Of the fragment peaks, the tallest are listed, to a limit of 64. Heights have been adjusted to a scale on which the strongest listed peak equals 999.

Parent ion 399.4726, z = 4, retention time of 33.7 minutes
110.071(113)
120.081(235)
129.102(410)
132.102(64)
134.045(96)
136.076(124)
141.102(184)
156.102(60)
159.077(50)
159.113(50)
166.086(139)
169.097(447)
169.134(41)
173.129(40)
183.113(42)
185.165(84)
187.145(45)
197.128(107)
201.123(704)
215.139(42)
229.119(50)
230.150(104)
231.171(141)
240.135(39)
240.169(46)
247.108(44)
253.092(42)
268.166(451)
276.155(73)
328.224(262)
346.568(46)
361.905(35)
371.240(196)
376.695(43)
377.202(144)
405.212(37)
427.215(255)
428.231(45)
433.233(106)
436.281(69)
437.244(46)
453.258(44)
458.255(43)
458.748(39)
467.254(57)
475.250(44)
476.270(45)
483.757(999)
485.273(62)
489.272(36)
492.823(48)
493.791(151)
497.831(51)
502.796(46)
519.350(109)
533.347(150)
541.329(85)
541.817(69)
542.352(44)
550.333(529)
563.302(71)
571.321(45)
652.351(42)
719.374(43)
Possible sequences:
1. KEFEGKTLVSVTKE, 0.90
Modified residues: none
Calculated mass: 1593.8614 Da
Precursor error: -0.1 ppm
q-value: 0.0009
Order not fixed by the main ion series: K1-F3, E4-G5, T7-L8, K13-E14
Annotation:
ion	m/z
imm(F)	120.081
a2	230.150
b2-H2O	240.135
y2	276.155
y3	377.202
b3	405.212
y4-H2O	458.255
b8 2+	467.254
y4	476.270
y9-H2O 2+	493.791
y9 2+	502.796
y5	563.302
b6	719.374

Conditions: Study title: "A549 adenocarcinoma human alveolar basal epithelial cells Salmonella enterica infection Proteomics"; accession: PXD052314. Species in the dataset: Escherichia coli and Homo sapiens. The sample: strain: A549; material: cells. No digest: the peptides were measured without adding a protease. The spectra come from Orbitrap Exploris 480, and fragmentation was by HCD.